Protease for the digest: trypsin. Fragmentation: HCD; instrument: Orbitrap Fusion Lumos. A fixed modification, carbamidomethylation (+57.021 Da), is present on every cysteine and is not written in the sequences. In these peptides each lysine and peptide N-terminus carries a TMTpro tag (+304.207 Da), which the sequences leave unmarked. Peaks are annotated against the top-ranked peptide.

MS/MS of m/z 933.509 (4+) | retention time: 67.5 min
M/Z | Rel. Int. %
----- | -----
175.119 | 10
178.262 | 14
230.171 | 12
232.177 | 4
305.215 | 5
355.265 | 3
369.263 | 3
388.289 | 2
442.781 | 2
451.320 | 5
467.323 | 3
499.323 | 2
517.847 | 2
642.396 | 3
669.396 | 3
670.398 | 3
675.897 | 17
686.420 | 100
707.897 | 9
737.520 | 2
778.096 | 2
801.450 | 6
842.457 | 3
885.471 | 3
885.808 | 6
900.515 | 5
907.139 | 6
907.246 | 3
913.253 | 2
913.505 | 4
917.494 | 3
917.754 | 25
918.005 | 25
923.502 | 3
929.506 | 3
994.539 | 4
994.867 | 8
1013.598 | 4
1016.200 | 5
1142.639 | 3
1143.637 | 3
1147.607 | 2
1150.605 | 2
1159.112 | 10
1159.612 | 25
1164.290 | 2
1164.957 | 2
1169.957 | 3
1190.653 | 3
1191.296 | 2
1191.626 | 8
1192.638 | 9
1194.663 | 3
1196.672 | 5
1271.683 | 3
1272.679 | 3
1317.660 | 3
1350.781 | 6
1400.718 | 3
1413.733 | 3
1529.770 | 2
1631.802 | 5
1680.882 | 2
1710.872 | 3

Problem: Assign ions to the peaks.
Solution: 175.119 y1 | 305.215 whole tag | 369.263 b1 2+ | 442.781 b2 2+ | 499.323 b3 2+ | 669.396 y6-NH3 | 686.420 y6 | 707.897 b8 2+ | 737.520 b1 | 801.450 y7 | 900.515 y8 | 917.494 int PKEEE | 1013.598 y9 | 1142.639 y10 | 1143.637 y10 M+1 | 1150.605 y17-NH3 2+ | 1159.112 y17 2+ | 1159.612 y17 2+ M+1 | 1271.683 y11 | 1272.679 y11 M+1 | 1350.781 b8-CH4SO | 1400.718 y12 | 1529.770 y13

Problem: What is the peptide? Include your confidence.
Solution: KM(ox)LTGSGDPKEEEEEELVDPLTTVR (0.99)